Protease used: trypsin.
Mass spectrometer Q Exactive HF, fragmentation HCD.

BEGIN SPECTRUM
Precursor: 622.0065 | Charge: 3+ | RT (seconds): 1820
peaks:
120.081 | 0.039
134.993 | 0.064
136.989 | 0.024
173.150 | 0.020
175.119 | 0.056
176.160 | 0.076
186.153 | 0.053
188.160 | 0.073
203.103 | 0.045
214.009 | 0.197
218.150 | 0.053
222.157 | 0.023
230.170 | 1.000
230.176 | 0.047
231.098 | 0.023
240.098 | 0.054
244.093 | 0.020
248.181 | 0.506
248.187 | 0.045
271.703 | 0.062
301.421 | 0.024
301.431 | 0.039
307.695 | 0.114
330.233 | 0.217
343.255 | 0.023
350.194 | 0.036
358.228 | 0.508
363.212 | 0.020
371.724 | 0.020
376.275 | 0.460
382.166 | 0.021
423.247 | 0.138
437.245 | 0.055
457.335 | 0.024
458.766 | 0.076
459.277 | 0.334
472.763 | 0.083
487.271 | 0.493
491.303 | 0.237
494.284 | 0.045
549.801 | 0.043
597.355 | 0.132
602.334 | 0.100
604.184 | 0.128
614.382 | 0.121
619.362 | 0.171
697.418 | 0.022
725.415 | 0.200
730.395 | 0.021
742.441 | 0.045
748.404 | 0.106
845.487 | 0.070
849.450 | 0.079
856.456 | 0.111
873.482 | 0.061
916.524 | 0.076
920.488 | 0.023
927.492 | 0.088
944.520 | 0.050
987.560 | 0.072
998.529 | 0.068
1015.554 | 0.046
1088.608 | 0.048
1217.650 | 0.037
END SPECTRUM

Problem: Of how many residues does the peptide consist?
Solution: Number of residues: 12.

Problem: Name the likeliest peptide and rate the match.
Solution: [+229.1629]-IRDQMAATEQDK[+229.1629]
Match confidence: 99%

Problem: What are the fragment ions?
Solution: cleaved tag (230.17); b_3^2 (307.70); b_1 (343.26); b_4-17^2 (363.21); b_4^2 (371.72); y_1 (376.28); b_5^2 (437.25); b_6^2 (472.76); y_2 (491.30); b_8-18^2 (549.80); b_3-17 (597.36); y_3-17 (602.33); b_3 (614.38); y_3 (619.36); b_4-17 (725.42); y_4-18 (730.40); b_4 (742.44); y_4 (748.40); a_5 (845.49); y_5 (849.45); b_5-17 (856.46); b_5 (873.48); a_6 (916.52); y_6 (920.49); b_6-17 (927.49); b_6 (944.52); a_7 (987.56); b_7-17 (998.53); b_7 (1015.55)